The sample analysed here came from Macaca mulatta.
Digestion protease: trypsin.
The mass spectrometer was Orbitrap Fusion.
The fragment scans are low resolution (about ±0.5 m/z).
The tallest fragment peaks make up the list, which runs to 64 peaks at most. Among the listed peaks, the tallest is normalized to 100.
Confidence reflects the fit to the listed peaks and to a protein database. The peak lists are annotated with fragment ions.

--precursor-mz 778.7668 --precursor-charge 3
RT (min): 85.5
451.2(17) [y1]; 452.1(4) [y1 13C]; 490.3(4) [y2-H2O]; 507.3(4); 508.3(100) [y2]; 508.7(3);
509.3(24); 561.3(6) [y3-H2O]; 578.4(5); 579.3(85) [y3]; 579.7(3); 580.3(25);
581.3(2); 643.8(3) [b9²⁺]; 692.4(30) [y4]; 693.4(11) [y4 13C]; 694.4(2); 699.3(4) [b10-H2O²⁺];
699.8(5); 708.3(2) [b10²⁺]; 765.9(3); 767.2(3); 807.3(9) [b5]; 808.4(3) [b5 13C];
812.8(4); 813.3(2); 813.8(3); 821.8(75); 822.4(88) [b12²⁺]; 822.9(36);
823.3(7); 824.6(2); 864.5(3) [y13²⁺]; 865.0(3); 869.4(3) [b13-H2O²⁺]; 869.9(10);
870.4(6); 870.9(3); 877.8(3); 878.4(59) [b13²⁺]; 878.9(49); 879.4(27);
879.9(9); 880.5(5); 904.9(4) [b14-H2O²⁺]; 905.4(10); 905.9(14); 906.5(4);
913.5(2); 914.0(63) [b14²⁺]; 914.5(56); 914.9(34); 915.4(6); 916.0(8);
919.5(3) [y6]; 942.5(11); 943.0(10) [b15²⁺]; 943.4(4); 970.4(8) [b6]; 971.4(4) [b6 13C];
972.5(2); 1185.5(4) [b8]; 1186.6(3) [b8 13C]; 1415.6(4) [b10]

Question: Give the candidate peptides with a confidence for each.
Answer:
1. [TMTpro]-SQSSIYSQTENLIAGK[TMTpro] (99%)